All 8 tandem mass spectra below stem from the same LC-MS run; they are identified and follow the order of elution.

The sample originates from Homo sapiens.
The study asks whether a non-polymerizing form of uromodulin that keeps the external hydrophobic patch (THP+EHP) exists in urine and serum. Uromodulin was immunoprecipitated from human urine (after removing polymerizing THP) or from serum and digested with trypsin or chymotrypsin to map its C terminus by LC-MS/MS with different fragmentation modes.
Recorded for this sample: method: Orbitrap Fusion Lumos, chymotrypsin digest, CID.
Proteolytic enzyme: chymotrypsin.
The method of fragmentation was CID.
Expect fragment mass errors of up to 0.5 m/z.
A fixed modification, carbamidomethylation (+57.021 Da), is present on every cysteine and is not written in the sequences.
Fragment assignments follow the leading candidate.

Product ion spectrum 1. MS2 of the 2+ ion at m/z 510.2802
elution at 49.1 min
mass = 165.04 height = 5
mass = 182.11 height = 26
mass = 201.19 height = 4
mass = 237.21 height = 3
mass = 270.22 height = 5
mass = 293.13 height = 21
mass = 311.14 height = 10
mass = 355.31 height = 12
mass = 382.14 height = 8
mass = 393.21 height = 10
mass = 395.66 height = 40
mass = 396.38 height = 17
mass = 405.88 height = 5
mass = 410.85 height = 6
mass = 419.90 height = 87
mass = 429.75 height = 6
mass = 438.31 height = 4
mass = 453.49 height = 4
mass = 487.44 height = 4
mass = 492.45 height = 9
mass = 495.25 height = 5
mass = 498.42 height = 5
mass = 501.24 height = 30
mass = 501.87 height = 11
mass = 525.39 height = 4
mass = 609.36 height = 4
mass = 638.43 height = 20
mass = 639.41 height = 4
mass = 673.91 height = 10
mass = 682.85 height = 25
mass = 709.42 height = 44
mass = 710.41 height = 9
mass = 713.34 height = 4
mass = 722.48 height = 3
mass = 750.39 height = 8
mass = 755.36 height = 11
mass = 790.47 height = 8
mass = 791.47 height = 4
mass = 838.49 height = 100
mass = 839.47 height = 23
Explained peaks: y1 +Y at 182.11, y2 +E at 311.14, y3 +A at 382.14, y4 +L at 495.25, y7 +PAS at 750.39, b2 +RL at 270.22, b4 +PA at 438.31, b5 +S at 525.39, b6 +L at 638.43, b7 +A at 709.42, b7^2 at 355.31, b8 +E at 838.49, b8^2 at 419.90, y1-NH3 at 165.04, y2-H2O at 293.13, precursor-H2O^2 at 501.24, b6 isotope at 639.41, b7 isotope at 710.41, b8 isotope at 839.47
Proposed sequence: RLPASLAEY - confident, 99%
Monoisotopic mass: 1018.5447 Da; Share of listed intensity explained: 69%

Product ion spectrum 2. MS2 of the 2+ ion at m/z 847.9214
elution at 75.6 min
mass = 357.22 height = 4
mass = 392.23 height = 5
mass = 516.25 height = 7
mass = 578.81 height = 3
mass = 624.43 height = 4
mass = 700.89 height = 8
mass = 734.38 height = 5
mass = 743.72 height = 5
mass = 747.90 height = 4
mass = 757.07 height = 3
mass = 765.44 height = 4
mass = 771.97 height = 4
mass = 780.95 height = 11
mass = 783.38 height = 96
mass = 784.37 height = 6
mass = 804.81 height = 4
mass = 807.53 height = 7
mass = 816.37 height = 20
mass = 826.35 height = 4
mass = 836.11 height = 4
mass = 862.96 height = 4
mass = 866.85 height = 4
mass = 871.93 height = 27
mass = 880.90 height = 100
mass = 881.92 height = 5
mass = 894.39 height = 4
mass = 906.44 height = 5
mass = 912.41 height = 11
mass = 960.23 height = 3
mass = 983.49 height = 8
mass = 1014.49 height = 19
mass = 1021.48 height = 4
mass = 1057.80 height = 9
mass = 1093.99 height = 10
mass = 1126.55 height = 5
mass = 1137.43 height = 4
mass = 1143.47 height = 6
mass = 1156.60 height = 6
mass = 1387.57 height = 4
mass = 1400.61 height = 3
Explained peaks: y7 at 906.44, y8 +D at 1021.48, y12^2 at 747.90
Proposed sequence: SITCLVDEEEMKKL - probable, 90%
Monoisotopic mass: 1693.8267 Da; Share of listed intensity explained: 3%

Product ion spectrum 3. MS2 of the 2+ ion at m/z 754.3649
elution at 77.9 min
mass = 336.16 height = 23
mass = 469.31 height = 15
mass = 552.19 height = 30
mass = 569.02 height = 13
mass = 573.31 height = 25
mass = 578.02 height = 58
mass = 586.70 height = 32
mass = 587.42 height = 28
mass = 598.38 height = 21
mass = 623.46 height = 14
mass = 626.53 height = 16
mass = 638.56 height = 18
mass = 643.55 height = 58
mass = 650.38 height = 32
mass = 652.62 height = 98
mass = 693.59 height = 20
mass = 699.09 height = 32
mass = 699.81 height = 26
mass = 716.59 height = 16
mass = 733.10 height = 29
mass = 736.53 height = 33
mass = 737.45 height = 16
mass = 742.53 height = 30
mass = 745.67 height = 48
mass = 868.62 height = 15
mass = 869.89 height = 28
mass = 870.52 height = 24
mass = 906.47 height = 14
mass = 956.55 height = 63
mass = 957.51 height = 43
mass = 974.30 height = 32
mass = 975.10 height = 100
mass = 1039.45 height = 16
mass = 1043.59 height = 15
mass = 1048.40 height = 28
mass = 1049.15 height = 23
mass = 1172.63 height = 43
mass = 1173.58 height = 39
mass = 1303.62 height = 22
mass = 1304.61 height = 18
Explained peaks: y2 +MW at 336.16, y4 +SE at 552.19, y9 at 1039.45, b4 at 469.31, b5 +E at 598.38, b9 at 956.55, b10 +S at 1043.59, b11 +E at 1172.63, b12 +M at 1303.62, b12^2 at 652.62, precursor-H2O^2 at 745.67, b9 isotope at 957.51, b11 isotope at 1173.58, b12 isotope at 1304.61
Proposed sequence: RQIAEGTSISEMW - confident, 99%
Monoisotopic mass: 1506.7137 Da; Share of listed intensity explained: 39%

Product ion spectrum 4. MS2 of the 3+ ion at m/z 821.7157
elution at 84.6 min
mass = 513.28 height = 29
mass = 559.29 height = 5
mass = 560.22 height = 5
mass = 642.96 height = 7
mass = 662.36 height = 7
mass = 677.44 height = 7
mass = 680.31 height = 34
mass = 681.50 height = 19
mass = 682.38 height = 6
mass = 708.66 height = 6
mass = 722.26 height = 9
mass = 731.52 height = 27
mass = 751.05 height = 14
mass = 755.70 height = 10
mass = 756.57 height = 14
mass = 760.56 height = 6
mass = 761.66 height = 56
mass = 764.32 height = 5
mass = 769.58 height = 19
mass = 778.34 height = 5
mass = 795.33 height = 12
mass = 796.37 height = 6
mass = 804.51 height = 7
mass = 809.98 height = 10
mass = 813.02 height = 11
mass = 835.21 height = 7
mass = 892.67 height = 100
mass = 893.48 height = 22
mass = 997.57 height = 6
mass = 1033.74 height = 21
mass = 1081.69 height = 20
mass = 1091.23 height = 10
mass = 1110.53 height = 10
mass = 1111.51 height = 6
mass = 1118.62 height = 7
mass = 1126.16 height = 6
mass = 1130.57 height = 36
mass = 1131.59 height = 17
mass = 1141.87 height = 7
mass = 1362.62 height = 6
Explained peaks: y6 at 680.31, y7 +D at 795.33, y12^2 at 677.44, b10 at 1110.53, b15^2 at 835.21, b16^2 +D at 892.67, b19^2 +PGQ at 1033.74, b20^2 +D at 1091.23, b21^2 +T at 1141.87, y6-H2O at 662.36, y7-NH3 at 778.34, b14^2 or b21^3 at 761.66, y6 isotope at 681.50, y7 isotope at 796.37
Proposed sequence: RLEAPDADELPKGEFDPGQDTY - probable, 90%
Monoisotopic mass: 2462.1238 Da; Share of listed intensity explained: 49%

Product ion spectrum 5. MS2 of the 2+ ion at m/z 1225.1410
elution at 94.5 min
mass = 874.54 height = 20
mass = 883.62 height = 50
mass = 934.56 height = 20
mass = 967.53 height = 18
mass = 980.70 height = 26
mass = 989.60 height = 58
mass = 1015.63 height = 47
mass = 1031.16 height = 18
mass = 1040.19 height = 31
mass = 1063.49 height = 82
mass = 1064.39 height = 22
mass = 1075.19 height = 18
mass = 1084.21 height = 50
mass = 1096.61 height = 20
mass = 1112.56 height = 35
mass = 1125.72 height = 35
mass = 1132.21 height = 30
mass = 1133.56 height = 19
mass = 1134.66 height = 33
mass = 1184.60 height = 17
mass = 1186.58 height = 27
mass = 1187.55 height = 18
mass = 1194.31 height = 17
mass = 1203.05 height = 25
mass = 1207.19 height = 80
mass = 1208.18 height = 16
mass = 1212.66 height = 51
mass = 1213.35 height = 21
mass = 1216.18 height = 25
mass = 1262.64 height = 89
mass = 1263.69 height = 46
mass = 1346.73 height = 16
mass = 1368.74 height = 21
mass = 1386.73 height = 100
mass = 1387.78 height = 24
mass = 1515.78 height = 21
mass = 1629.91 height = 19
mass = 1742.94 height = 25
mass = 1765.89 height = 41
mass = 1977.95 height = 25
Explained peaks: y10 at 1133.56, y12 +PR at 1386.73, y13 +E at 1515.78, y15 +HL at 1765.89, y15^2 at 883.62, y17 +PD at 1977.95, y17^2 at 989.60, y18^2 +T at 1040.19, y19^2 +I at 1096.61, y20^2 +A at 1132.21, b9 at 934.56, b10 +E at 1063.49, b15 at 1629.91, b16 +I at 1742.94, b19^2 +ATD at 1015.63, b20^2 +H at 1084.21, b21^2 +T at 1134.66, y12-H2O at 1368.74, y15-H2O^2 at 874.54, y17-H2O^2 at 980.70, y18-H2O^2 at 1031.16, precursor-H2O^2 at 1216.18, b10 isotope at 1064.39, y12 isotope at 1387.78
Proposed sequence: SVAITPDHLEPRLSIIATDHTY - confident, 99%
Monoisotopic mass: 2448.2649 Da; Share of listed intensity explained: 61%

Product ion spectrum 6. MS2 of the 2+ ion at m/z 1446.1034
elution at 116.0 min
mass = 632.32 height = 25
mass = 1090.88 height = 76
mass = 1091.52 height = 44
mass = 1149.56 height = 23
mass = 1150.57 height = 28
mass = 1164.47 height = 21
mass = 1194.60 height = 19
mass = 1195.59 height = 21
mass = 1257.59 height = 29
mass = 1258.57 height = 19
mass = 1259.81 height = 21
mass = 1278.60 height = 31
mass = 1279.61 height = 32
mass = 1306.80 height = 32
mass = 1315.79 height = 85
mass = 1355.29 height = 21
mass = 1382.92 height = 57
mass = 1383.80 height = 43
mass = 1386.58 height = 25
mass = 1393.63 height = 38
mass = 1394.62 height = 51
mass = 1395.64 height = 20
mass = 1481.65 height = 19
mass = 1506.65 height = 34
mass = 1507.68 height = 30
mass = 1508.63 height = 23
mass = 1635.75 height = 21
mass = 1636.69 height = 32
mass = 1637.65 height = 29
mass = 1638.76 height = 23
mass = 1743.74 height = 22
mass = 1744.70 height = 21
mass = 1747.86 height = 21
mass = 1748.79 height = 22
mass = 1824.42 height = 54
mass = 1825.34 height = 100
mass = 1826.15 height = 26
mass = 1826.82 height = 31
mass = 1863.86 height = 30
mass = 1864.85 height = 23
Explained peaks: y6 at 632.32, y11 at 1149.56, y12 +E at 1278.60, y13 +D at 1393.63, y14 +L at 1506.65, y16 +LQ at 1747.86, y20^2 at 1090.88, b10 at 1257.59, b12-NH3 at 1481.65, b10 isotope at 1258.57, y14 isotope at 1507.68, y16 isotope at 1748.79
Proposed sequence: ECDCFPGYDLQLDEKSCAASGPQPF - probable, 90%
Monoisotopic mass: 2890.1884 Da; Share of listed intensity explained: 28%

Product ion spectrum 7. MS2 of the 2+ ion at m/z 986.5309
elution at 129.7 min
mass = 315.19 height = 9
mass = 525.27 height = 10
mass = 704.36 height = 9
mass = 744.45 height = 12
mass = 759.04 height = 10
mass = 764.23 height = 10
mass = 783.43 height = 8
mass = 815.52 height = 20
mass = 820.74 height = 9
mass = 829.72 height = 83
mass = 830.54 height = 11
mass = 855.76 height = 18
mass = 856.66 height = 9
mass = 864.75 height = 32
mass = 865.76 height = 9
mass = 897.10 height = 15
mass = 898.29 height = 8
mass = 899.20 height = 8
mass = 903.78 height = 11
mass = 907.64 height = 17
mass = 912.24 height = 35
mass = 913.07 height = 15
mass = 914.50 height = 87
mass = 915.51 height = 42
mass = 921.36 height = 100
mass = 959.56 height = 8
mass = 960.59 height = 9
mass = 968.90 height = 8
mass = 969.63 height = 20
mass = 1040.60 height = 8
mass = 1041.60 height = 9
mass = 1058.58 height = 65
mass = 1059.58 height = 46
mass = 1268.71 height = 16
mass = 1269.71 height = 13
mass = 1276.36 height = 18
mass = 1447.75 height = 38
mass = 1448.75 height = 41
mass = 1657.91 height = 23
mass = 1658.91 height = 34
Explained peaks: y8 at 914.50, y13 at 1447.75, y15 +PI at 1657.91, y15^2 at 829.72, b2 +WQ at 315.19, b4 +PI at 525.27, b8 at 959.56, b9 +V at 1058.58, b11 +PL at 1268.71, b15^2 at 864.75, b9-H2O at 1040.60, b9-NH3 at 1041.60, y6 or b6-NH3 at 704.36, y8 isotope at 915.51, b9 isotope at 1059.58, b11 isotope at 1269.71, y13 isotope at 1448.75
Proposed sequence: WQPIPVHTVPLSEDQLL - probable, 90%
Monoisotopic mass: 1971.0466 Da; Share of listed intensity explained: 57%

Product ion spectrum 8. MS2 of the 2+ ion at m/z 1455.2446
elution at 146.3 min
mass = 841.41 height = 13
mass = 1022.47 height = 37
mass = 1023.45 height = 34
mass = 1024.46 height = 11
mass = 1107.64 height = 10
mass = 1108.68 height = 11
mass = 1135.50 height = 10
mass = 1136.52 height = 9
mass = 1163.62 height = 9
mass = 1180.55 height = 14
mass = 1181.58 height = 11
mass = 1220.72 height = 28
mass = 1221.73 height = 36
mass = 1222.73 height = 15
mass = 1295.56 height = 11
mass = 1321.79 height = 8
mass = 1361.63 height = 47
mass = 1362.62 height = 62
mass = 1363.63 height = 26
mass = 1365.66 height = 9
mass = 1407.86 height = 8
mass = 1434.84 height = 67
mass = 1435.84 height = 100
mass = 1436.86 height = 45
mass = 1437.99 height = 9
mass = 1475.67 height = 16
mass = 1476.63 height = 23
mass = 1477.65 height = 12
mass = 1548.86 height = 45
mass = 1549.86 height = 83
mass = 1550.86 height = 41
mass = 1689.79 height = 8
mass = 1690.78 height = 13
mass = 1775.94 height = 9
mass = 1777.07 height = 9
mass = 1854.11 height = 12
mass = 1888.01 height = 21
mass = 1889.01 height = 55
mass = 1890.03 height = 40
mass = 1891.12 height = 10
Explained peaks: y9 at 1022.47, y10 +L at 1135.50, y12 +PE at 1361.63, y13 +N at 1475.67, y15 +TI at 1689.79, b10 at 1107.64, b11 +I at 1220.72, b12 +T at 1321.79, b13 +I at 1434.84, b14 +N at 1548.86, b17 +PEL at 1888.01, y10 isotope at 1136.52
Proposed sequence: SRLPIPESQVITINPELPVEEAAEDY - probable, 90%
Monoisotopic mass: 2908.4706 Da; Share of listed intensity explained: 30%